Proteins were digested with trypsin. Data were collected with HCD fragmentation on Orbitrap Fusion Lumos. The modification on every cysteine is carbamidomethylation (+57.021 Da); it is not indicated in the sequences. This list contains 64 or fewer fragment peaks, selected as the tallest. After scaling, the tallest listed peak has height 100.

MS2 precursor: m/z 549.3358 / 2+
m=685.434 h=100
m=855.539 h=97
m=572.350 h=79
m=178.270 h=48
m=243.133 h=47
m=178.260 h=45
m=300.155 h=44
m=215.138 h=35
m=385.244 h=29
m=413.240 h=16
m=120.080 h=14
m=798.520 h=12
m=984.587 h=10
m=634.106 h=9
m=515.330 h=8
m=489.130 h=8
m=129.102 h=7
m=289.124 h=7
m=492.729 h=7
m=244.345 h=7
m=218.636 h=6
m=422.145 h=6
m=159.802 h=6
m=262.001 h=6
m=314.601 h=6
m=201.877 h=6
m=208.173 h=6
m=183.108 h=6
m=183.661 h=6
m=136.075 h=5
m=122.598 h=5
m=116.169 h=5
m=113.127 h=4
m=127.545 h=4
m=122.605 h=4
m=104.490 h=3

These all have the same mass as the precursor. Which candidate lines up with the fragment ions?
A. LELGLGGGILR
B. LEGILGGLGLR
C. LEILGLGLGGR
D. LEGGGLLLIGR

(B)
The b and y ions that match come to 7 for A, 9 for B, 4 for C and 5 for D.

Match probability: 0.99
Interpreted peaks: 215.138 = a(2), 243.133 = b(2), 300.155 = b(3), 385.244 = a(4), 413.240 = b(4), 515.330 = y(5), 572.350 = y(6), 685.434 = y(7), 798.520 = y(8), 855.539 = y(9), 984.587 = y(10)